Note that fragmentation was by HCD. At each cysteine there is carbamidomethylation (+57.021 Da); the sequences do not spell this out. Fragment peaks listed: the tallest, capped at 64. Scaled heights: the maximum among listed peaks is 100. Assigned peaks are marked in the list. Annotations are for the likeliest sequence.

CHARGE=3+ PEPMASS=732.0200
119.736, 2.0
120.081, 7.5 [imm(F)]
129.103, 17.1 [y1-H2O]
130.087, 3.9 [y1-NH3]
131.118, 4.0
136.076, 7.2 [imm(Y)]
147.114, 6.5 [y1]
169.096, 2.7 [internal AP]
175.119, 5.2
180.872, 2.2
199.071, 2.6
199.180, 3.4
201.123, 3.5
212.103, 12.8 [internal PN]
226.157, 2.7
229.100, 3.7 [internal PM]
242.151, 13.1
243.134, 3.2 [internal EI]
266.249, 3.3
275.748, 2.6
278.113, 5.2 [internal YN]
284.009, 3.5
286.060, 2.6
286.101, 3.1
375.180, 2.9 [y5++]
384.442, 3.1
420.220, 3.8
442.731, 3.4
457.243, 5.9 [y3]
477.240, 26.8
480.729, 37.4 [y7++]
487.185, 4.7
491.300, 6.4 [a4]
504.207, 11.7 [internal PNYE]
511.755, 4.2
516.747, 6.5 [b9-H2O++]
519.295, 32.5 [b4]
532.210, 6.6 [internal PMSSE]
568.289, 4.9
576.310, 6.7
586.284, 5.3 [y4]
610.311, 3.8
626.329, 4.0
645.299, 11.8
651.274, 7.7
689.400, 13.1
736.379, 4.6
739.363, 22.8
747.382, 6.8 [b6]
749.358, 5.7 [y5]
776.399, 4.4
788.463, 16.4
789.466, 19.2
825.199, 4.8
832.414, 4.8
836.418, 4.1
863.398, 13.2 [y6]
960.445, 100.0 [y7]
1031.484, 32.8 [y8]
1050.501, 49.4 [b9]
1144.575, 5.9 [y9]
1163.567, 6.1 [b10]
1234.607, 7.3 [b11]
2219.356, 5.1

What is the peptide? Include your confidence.
KYNIPMSSEIAPNYEFYK [very strong, 99%]

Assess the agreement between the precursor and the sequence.
Compared with the calculated m/z (732.0224), the error amounts to -3.2 ppm.